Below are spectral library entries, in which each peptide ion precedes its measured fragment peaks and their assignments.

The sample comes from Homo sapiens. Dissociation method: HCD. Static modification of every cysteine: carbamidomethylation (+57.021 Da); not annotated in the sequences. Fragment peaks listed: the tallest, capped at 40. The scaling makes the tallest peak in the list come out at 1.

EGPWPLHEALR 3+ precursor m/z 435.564
110.072[0.29] (H immonium)
120.081[0.14]
125.071[0.11]
129.102[0.10]
130.087[0.07]
136.076[0.18]
147.113[0.08]
159.092[0.26] (W immonium)
169.061[0.08] (b2-H2O)
175.119[0.17] (y1)
183.149[0.36] (PL-CO internal)
211.144[0.10] (PL internal)
249.160[0.06]
251.151[0.11] (LH internal)
256.144[0.28] (PW-CO internal)
266.114[0.17] (b3-H2O)
267.110[0.09] (HE internal)
284.139[0.32] (PW internal)
294.182[0.08]
313.174[1.00] (y5²⁺)
319.691[0.07]
348.203[0.06] (PLH internal)
359.240[0.27] (y3)
369.716[0.24] (y6²⁺)
373.541[0.10] (y9³⁺)
374.709[0.21]
409.237[0.07] (y7-H2O²⁺)
418.243[0.86] (y7²⁺)
424.198[0.70]
450.750[0.06]
452.191[0.09] (b4-H2O)
488.282[0.58] (y4)
502.770[0.21] (y8-NH3²⁺)
505.773[0.07]
511.283[0.13] (y8²⁺)
608.314[0.06] (y5-NH3)
625.342[0.89] (y5)
738.425[0.27] (y6)
835.478[0.25] (y7)
900.485[0.06]
Estimated confidence: very strong

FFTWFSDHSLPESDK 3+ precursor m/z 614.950
110.072[0.05] (H immonium)
120.081[1.00] (F immonium)
129.066[0.04]
129.103[0.08] (y1-H2O)
130.086[0.05] (y1-NH3)
132.081[0.04]
136.076[0.05]
147.113[0.08] (y1)
159.092[0.08] (W immonium)
260.139[0.14]
267.149[0.54] (a2)
288.134[0.16] (y5²⁺)
295.144[0.13] (b2)
349.171[0.15] (y3)
429.162[0.04] (PESD internal)
456.724[0.04] (y8²⁺)
514.237[0.04] (y9²⁺)
540.245[0.04]
557.258[0.06] (y5-H2O)
557.752[0.07] (y10²⁺)
575.268[0.40] (y5)
622.284[0.06] (y11-H2O²⁺)
631.288[0.21] (y11²⁺)
688.353[0.09] (y6)
715.819[0.05] (y12-NH3²⁺)
724.327[0.14] (y12²⁺)
740.406[0.05]
766.350[0.07]
774.851[0.29] (y13²⁺)
775.363[0.25]
776.385[0.05]
839.375[0.04] (y14-H2O²⁺)
848.386[0.04] (y14²⁺)
861.354[0.04]
912.446[0.07] (y8)
956.423[0.05]
974.436[0.05]
1114.501[0.15] (y10)
1115.488[0.04]
1261.566[0.13] (y11)
Estimated confidence: very strong

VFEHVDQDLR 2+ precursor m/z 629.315
110.072[0.16] (H immonium)
120.081[0.18] (F immonium)
128.154[0.02]
142.437[0.02]
175.119[0.08] (y1)
181.028[0.02]
219.150[0.25] (a2)
237.135[0.04] (HV internal)
247.146[0.04] (b2)
267.109[0.05] (EH internal)
288.203[1.00] (y2)
348.167[0.05]
394.873[0.03]
441.725[0.22] (y7²⁺)
485.252[0.05] (a4)
497.245[0.05] (y8-H2O²⁺)
506.249[0.04] (y8²⁺)
513.250[0.05] (b4)
531.289[0.14] (y4)
579.785[0.06] (y9²⁺)
580.282[0.19]
595.249[0.06]
612.319[0.05] (b5)
646.314[0.29] (y5)
706.286[0.04]
745.384[0.33] (y6)
882.442[0.22] (y7)
970.429[0.14] (b8)
971.418[0.05]
1011.484[0.19] (y8)
1158.563[0.05] (y9)
Estimated confidence: very strong

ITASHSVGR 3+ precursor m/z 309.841
110.072[0.31] (H immonium)
129.103[0.36]
130.088[0.15]
145.098[0.26] (TA-CO internal)
147.114[0.33]
155.083[0.11] (TA-H2O internal)
163.029[0.12]
173.093[0.37] (TA internal)
173.130[0.13]
175.121[0.33] (y1)
187.145[0.15] (a2)
191.024[0.32]
208.014[0.15]
210.030[0.16]
210.082[0.19]
213.994[0.27]
219.056[0.26]
225.101[0.23] (SH internal)
230.013[0.26]
232.005[0.16]
237.066[0.12]
238.061[0.33]
266.039[0.16]
266.979[1.00]
269.150[0.18] (y5-H2O²⁺)
278.155[0.60] (y5²⁺)
282.012[0.22]
284.012[0.43]
312.667[0.28] (y6-H2O²⁺)
321.672[0.50] (y6²⁺)
331.210[0.16] (y3)
357.191[0.23] (y7²⁺)
398.707[0.14] (y8-H2O²⁺)
407.715[0.28] (y8²⁺)
417.249[0.30]
418.245[0.87] (y4)
534.310[0.17]
547.313[0.17]
555.305[0.25] (y5)
642.337[0.40] (y6)
Estimated confidence: very strong